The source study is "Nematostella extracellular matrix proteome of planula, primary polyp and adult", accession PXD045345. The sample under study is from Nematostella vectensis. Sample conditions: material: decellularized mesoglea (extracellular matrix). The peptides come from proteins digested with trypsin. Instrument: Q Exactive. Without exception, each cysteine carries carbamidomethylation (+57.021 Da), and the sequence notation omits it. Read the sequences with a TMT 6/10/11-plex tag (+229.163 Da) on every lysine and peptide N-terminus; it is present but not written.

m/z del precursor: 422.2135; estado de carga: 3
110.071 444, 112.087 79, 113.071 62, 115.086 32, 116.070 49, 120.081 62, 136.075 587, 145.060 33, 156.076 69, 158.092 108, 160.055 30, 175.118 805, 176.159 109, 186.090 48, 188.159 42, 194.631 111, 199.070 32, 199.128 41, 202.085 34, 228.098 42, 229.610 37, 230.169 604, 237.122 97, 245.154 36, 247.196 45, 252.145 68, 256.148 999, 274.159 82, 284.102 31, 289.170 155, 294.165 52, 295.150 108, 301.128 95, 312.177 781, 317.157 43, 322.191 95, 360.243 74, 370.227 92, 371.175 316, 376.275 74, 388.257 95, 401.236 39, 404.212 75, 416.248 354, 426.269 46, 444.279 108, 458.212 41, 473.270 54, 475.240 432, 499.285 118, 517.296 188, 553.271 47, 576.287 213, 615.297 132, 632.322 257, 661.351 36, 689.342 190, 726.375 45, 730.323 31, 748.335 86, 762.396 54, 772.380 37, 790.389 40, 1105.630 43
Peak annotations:
* 175.118 = y1+
* 312.177 = y2+
* 475.240 = y3+
* 576.287 = y4+
* 317.157 = y5++
* 748.335 = y6+
* 416.248 = b1+
* 517.296 = b2+
* 632.322 = b3+
* 689.342 = b4+
* 790.389 = b5+
* 158.092 = y1-NH3+
* 294.165 = y2-H2O+
* 295.150 = y2-NH3+
* 458.212 = y3-NH3+
* 229.610 = y3-NH3++
* 615.297 = y5-H2O+
* 730.323 = y6-H2O+
* 499.285 = b2-H2O+
* 772.380 = b5-H2O+
* 388.257 = a1+
* 661.351 = a4+
* 762.396 = a5+
* 301.128 = internal YH
* 110.071 = H immonium
* 112.087 = R-NH3 immonium
* 136.075 = Y immonium
* 230.169 = cleaved tag
Candidates: {"WTDGTYHR": "high"}
Mods: only the fixed ones | Neutral mass: 1263.619 Da | Order not shown by the fragments: none